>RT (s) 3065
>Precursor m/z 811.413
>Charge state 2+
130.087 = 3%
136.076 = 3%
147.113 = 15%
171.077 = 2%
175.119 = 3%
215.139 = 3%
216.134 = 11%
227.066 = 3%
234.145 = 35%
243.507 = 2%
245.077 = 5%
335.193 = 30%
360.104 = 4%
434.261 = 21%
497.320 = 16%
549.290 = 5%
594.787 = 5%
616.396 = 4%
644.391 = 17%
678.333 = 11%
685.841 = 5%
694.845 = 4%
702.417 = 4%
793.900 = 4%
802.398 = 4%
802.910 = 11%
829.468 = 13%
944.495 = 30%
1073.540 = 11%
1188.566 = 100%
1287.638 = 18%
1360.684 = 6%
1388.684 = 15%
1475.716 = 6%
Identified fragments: {"147.113": "y_1 +K", "234.145": "y_2 +S", "335.193": "y_3 +T", "434.261": "y_4 +V", "549.290": "y_5 +D", "678.333": "y_6 +E", "497.320": "b_4", "644.391": "b_5 +F", "829.468": "b_7 +GQ", "944.495": "b_8 +D", "1073.540": "b_9 +E", "1188.566": "b_10 +D", "594.787": "b_10^2+", "1287.638": "b_11 +V", "1388.684": "b_12 +T", "694.845": "b_12^2+", "1475.716": "b_13 +S", "130.087": "y_1-NH3", "216.134": "y_2-H2O", "685.841": "b_12-H2O^2+", "616.396": "a_5", "1360.684": "a_12", "227.066": "int DE-H2O", "245.077": "int DE", "360.104": "int DED"}
Candidate peptides: {"(cam)-RIGIFGQDEDVTSK": 0.55}

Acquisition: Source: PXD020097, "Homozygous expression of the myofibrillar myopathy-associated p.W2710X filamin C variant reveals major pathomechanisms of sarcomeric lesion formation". Organism of origin: Mus musculus. The study examines homozygous knock-in mice carrying the myofibrillar myopathy-associated filamin C p.W2711X truncation to uncover mechanisms of sarcomeric lesion formation. Type I and type II fibers were laser-microdissected from soleus muscle of homozygous and wild-type mice and compared by label-free spectral-counting proteomics. The protein sample was treated with trypsin for digestion. Data acquired on Q Exactive.